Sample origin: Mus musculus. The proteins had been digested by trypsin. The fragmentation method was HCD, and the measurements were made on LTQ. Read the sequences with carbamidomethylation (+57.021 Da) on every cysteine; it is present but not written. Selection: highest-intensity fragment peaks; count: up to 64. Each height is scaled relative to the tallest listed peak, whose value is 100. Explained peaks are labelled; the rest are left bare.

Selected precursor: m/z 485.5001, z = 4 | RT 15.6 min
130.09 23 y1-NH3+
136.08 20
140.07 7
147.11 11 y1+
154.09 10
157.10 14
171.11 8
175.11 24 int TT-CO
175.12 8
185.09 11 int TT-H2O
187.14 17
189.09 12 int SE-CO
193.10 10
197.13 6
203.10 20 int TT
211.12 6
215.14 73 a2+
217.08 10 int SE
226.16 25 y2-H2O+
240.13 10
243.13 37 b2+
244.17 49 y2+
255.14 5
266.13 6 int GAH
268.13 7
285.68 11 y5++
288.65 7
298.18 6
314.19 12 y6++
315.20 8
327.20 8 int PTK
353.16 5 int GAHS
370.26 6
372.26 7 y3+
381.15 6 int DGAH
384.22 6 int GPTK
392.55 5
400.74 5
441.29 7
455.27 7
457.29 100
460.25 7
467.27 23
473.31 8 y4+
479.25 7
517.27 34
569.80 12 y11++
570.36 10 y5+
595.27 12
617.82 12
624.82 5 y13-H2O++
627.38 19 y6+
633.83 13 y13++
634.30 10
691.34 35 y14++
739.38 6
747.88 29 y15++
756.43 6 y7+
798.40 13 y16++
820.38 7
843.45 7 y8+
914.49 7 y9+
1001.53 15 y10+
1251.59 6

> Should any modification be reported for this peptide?
No, there is none to report.

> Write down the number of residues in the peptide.
Peptide length = 19 residues.

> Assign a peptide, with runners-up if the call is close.
LETTLDGAHSASEGPTKPK (confidence 99%)

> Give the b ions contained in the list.
b2.

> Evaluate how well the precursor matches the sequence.
+1.0 ppm, based on a calculated m/z of 485.4996.

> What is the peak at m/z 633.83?
Assignment for m/z 633.83: y13++, i.e. the last 13 residues (GAHSASEGPTKPK), charge 2+.